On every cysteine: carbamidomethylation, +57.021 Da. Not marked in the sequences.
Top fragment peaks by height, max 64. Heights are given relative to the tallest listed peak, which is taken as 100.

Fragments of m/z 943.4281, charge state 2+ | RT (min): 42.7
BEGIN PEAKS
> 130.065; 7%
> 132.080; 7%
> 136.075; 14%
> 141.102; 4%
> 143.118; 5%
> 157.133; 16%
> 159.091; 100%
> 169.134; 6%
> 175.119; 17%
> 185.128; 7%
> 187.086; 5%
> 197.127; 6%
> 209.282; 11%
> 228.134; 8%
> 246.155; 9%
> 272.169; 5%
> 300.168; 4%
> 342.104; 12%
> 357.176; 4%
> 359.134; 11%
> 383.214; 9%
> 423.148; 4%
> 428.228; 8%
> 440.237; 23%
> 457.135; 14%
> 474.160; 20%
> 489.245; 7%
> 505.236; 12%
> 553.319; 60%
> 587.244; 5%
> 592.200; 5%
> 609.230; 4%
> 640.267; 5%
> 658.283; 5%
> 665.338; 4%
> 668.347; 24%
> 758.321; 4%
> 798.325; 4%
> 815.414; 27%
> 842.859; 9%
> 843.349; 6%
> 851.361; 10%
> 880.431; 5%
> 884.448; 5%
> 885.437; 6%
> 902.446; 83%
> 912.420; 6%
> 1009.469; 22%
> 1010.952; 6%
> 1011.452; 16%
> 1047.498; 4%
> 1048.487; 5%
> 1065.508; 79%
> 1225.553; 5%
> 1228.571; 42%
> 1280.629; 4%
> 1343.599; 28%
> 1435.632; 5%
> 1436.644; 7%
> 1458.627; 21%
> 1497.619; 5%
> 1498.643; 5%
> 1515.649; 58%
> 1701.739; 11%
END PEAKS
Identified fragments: y1 +R (175.12), y2 +A (246.16), y3 +H (383.21), y4 +G (440.24), y5 +L (553.32), y6 +D (668.35), y7 +F (815.41), y8 +S (902.45), y9 +Y (1065.51), y10 +Y (1228.57), y11 +D (1343.60), y12 +D (1458.63), y13 +G (1515.65), y13^2 (758.32), y14 +W (1701.74), y14^2 (851.36), b2 +AL (185.13), b4 +WG (428.23), b6 +DD (658.28), y9-H2O (1047.50), y9-NH3 (1048.49), y14-NH3^2 (842.86), b6-H2O (640.27), a2 (157.13), LW internal (300.17), WGD internal (359.13), WGDD internal (474.16), imm(Y) (136.08), imm(W) (159.09)
Match: ALWGDDYYSFDLGHAR (prob. 99%)
Modifications: none; Formula: C87H116N22O26; Calculated mass: 1884.8431 Da; Error: -0.8 ppm; Matched intensity: 75%; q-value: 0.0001; Protein: Ser/Thr phosphatase family protein (TGGT1_222840, S7UL09); Protein positions: 250-265; Neutral mass: 1884.842 Da; Residues the ladder does not order: A1-L2

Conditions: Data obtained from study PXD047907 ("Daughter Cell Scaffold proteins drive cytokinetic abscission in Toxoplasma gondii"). The sample analysed here came from Toxoplasma gondii GT1. Recorded for this sample: material: tachyzoites. Proteins were subjected to digestion with trypsin. The data come from Q Exactive.